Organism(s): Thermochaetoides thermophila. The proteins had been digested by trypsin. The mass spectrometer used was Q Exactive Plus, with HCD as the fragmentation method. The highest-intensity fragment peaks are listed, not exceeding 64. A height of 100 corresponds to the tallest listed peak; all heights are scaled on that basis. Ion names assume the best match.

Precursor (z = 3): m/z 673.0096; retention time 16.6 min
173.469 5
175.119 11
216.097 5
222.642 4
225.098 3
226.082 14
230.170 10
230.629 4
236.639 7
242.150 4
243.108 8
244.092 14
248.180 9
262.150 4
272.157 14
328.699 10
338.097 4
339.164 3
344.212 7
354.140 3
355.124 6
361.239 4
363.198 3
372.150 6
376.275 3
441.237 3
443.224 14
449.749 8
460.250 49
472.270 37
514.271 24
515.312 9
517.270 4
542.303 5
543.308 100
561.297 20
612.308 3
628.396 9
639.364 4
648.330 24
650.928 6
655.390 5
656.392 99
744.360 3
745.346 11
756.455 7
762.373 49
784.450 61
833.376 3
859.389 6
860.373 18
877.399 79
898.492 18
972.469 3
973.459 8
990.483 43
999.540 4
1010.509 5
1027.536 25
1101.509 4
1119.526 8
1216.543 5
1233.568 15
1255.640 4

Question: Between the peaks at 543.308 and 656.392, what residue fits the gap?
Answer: That is a gap of 113.084, so it matches leucine or isoleucine (L/I) (residue mass 113.084).

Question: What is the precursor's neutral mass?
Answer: Multiplying (m/z − 1.00728) by 3 gives a neutral mass of 2016.007 Da.

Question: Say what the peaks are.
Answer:
  175.119 y1
  262.150 y2
  363.198 y3
  460.250 y4
  230.629 y4(2+)
  561.297 y5
  648.330 y6
  762.373 y7
  877.399 y8
  990.483 y9
  1119.526 y10
  1233.568 y11
  344.212 b1
  472.270 b2
  543.308 b3
  656.392 b4
  784.450 b5
  898.492 b6
  1027.536 b7
  1255.640 b9
  443.224 y4-17
  744.360 y7-18
  745.346 y7-17
  859.389 y8-18
  860.373 y8-17
  972.469 y9-18
  973.459 y9-17
  1101.509 y10-18
  1216.543 y11-17
  639.364 b4-17
  1010.509 b7-17
  515.312 a3
  628.396 a4
  756.455 a5
  999.540 a7
  216.097 internal NE-28
  226.082 internal NE-18
  242.150 internal LQ
  243.108 internal QN
  244.092 internal NE
  354.140 internal QNE-18
  372.150 internal QNE
  230.170 tag ion

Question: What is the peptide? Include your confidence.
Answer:
* (tmt)-NQALQNELDNSTPTSR - secure, 99%

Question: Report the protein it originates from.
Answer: Nuclear distribution protein PAC1 (PAC1, G0S3A8, Chaetomium thermophilum), residues 77 to 92.

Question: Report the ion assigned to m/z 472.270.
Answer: The m/z 472.270 peak is b2, meaning the first 2 residues (NQ), charge 1+.

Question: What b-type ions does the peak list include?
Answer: b1, b2, b3, b4, b5, b6, b7 and b9.

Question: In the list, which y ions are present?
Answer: y1, y2, y3, y4, y5, y6, y7, y8, y9, y10 and y11.